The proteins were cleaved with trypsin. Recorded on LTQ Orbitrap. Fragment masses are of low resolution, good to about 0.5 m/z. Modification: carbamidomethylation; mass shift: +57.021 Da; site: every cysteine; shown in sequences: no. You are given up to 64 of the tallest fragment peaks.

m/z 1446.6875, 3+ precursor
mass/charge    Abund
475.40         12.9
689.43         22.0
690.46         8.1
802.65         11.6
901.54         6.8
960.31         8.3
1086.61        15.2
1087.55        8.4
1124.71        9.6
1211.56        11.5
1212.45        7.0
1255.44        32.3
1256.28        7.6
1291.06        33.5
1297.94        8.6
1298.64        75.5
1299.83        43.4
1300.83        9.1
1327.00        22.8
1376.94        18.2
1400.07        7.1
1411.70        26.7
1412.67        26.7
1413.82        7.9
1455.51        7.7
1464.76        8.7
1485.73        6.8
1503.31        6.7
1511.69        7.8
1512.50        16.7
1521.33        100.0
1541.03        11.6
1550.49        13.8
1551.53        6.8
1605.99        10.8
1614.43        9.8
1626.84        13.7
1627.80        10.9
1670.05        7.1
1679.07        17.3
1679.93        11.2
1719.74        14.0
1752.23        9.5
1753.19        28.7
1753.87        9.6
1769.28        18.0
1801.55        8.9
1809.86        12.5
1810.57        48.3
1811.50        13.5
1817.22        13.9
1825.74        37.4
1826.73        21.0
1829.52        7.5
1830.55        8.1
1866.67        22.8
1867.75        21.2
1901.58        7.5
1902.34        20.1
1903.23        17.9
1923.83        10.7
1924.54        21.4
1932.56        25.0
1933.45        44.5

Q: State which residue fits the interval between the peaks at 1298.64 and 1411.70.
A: The gap is 113.06, which matches leucine or isoleucine (L/I), residue mass 113.08.

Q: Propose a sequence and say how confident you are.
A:
1) LCYVALDFEQEM[Oxidation]ATAASSSSLEKSYELPDGQVITIGNER	99%

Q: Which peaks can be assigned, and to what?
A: y4 (475.40), y6 (689.43), y8 (901.54), y10 (1086.61), y12 (1298.64), y13 (1411.70), y17^2 (960.31), y20^2 (1124.71), y23^2 (1255.44), y24^2 (1291.06), y26^2 (1376.94), y27^2 (1412.67), y28^2 (1485.73), y29^2 (1550.49), y30^2 (1614.43), y31^2 (1679.07), y32^2 (1752.23), y33^2 (1809.86), y34^2 (1866.67), y35^2 (1902.34), b25^2 (1400.07), b29^2 (1626.84), b31^2 (1719.74), b32^2 (1769.28), b33^2 (1825.74), b35^2 (1932.56), b27-H2O^2 (1511.69), y7 or y22-NH3^3 (802.65), y22^2 or a10 (1211.56), y6+i (690.46), y10+i (1087.55), y12+i (1299.83)